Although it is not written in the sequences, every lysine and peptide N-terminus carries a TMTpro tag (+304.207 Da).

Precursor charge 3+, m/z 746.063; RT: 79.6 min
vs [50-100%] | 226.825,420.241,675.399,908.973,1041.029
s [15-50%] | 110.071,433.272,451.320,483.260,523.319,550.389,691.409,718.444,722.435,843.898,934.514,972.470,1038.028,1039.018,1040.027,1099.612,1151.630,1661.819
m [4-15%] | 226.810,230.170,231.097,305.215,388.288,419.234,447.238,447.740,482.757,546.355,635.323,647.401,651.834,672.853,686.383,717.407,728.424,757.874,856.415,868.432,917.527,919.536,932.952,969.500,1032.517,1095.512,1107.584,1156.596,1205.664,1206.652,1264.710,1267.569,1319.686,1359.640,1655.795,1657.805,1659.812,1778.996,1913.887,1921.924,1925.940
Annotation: y1 (451.320) | y2 (550.389) | y4 (722.435) | y6 (972.470) | y8 (1156.596) | y14^2 (908.973) | b1 (420.241) | b4 (717.407) | b6 (917.527) | b8 (1151.630) | b9 (1264.710) | y3-18 (647.401) | tag ion (305.215)
Shortlist:
- DPSLSLYAIPDGDVK plus a potassium ion in place of a proton (+37.956 Da), site not determined - 90%

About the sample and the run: Cleaved with trypsin. Which instrument? Orbitrap Fusion Lumos.